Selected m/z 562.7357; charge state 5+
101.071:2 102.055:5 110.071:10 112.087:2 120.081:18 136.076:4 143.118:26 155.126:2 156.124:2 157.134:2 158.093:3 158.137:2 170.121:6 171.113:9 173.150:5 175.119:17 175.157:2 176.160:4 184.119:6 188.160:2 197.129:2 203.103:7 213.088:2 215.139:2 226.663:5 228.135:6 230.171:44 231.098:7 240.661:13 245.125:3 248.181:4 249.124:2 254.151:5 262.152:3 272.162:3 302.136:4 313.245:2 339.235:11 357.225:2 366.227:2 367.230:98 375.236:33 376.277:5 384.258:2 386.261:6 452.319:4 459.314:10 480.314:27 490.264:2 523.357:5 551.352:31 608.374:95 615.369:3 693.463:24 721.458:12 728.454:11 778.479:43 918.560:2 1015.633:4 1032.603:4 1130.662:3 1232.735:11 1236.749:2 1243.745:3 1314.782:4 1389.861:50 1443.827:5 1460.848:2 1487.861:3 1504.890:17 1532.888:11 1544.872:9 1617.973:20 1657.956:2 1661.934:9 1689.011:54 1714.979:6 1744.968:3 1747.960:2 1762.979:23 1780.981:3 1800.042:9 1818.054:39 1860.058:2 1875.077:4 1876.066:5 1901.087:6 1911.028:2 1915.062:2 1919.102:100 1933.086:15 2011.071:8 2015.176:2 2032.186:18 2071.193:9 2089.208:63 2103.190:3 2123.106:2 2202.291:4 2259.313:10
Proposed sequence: [TMT6plex]-HLAGLGLTEAIDK[TMT6plex]NK[TMT6plex]ADLSR
Estimated probability: 0.99
Other candidates: none
Modifications: a TMT 6/10/11-plex tag on the N-terminus, a TMT 6/10/11-plex tag on K13 and a TMT 6/10/11-plex tag on K15
Chemical formula: C115[13C]12H216N31[15N]3O36
Backbone bonds with an ion: 18 of 19
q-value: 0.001
Precursor neutral mass: 2808.642 Da
Labelled peaks: 102.06 [Imm-E], 110.07 [Imm-H], 112.09 [Imm-R-NH3], 143.12 [internal-GL-CO], 158.09 [y1-NH3+], 171.11 [internal-GL], 175.12 [y1+], 184.12 [b1++], 197.13 [internal-LT-H2O], 203.10 [internal-TE-CO], 213.09 [internal-TE-H2O], 215.14 [internal-LT], 228.14 [internal-GLG], 230.17 [cleaved tag], 231.10 [internal-TE], 240.66 [b2++], 245.13 [y2-NH3+], 254.15 [internal-GLT-H2O], 262.15 [y2+], 272.16 [internal-GLT], 302.14 [internal-TEA], 339.24 [a1+], 357.23 [y3-H2O+], 367.23 [b1+], 375.24 [y3+], 452.32 [a2+], 480.31 [b2+], 490.26 [y4+], 523.36 [a3+], 551.35 [b3+], 608.37 [b4+], 693.46 [a5+], 721.46 [b5+], 778.48 [b6+], 918.56 [y6+], 1032.60 [y7+], 1389.86 [y8+], 1487.86 [y9-NH3+], 1504.89 [y9+], 1617.97 [y10+], 1689.01 [y11+], 1800.04 [y12-H2O+], 1818.05 [y12+], 1875.08 [b14-NH3+], 1876.07 [b14-NH3+ isotope], 1901.09 [y13-H2O+], 1919.10 [y13+], 2015.18 [y14-NH3+], 2032.19 [y14+], 2071.19 [y15-H2O+], 2089.21 [y15+], 2202.29 [y16+], 2259.31 [y17+]

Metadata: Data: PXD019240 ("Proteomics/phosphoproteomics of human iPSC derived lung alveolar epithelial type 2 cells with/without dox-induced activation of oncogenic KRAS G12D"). organism=Homo sapiens. Digestion protease: trypsin. Instrument of acquisition: Q Exactive HF-X. Where isotope peaks gave a fragment's charge, it was converted to its singly charged m/z.